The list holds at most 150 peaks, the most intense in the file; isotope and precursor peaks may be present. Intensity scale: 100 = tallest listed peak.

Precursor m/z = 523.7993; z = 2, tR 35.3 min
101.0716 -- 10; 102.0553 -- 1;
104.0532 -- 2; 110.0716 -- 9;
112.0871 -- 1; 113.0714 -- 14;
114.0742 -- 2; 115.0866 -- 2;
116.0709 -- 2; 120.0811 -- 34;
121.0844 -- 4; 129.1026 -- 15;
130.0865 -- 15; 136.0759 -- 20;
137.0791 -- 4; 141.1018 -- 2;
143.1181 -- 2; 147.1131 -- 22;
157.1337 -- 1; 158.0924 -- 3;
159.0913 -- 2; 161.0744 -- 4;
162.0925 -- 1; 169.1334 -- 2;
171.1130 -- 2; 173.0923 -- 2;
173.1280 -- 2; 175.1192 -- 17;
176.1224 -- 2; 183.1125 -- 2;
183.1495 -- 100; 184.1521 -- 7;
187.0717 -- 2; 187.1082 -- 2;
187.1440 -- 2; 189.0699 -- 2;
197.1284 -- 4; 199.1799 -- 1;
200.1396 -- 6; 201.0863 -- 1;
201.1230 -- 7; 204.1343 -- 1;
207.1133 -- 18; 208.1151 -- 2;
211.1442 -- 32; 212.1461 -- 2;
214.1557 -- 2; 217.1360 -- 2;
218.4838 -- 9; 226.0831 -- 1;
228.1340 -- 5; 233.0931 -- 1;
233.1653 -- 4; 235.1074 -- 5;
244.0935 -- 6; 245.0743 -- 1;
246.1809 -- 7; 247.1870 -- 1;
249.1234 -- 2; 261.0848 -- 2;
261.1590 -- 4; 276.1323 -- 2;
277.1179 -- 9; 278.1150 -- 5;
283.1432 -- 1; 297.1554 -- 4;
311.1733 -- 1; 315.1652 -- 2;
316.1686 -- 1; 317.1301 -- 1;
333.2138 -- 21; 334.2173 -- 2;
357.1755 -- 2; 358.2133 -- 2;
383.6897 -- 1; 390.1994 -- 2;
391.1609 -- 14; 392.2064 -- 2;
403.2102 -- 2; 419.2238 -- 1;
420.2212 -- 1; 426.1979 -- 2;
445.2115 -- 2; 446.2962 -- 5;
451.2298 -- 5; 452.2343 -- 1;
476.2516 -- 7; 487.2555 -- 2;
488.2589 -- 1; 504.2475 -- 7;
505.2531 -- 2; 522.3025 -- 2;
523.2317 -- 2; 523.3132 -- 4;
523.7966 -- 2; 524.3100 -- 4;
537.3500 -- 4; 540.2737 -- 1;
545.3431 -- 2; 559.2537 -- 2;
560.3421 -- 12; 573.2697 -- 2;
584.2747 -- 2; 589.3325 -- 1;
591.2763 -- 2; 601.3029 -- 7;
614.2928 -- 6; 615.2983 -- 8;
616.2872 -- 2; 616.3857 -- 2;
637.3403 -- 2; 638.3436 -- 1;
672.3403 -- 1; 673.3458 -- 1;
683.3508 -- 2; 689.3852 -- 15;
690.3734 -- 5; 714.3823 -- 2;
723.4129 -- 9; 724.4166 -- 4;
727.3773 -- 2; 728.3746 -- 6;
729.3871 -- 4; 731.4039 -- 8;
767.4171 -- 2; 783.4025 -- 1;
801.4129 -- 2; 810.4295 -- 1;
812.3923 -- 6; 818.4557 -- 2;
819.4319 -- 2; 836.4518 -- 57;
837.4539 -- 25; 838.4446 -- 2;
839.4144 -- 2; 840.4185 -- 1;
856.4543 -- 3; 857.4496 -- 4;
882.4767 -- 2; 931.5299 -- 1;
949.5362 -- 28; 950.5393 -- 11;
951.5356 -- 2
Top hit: PLFENISVK - 0.99
Mods: none
Chemical formula: C49H79N11O14
Calculated monoisotopic mass: 1045.5808 Da
Precursor mass error: +3.1 ppm
Cleavages seen: 8 of 8
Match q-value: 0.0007
Neutral mass: 1045.584 Da
Peak identities:
y1 +K: 147.1131
y2 +V: 246.1809
y3 +S: 333.2138
y4 +I: 446.2962
y5 +N: 560.3421
y6 +E: 689.3852
y7 +F: 836.4518
y8 +L: 949.5362
b2 +PL: 211.1442
b3 +F: 358.2133
b4 +E: 487.2555
b5 +N: 601.3029
b6 +I: 714.3823
b7 +S: 801.4129
y1-H2O: 129.1026
y1-NH3: 130.0865
y7-NH3: 819.4319
y8-H2O: 931.5299
b5-NH3: 584.2747
b7-H2O: 783.4025
b8-H2O: 882.4767
a2: 183.1495
prec²⁺: 523.7966
internal IS-CO: 173.1280
internal IS-H2O: 183.1125
internal SV: 187.1082
internal NI-CO: 200.1396
internal IS: 201.1230
internal EN-H2O: 226.0831
internal NI: 228.1340
internal LF-CO: 233.1653
internal EN: 244.0935
internal FE-CO: 249.1234
internal LF: 261.1590
internal FE: 277.1179
internal NIS-H2O: 297.1554
internal NIS: 315.1652
internal ENI: 357.1755
internal LFE: 390.1994
internal FEN: 391.1609
internal LFEN: 504.2475
imm. E: 102.0553
imm. F: 120.0811
imm. F 13C: 121.0844
a2 13C: 184.1521
b2 13C: 212.1461
y2 13C: 247.1870
y3 13C: 334.2173
b4 13C: 488.2589
internal LFEN 13C: 505.2531
y7 13C: 837.4539
y8 13C: 950.5393
y8 13C2: 951.5356

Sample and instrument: The digest was prepared with trypsin. The instrument used was Q Exactive.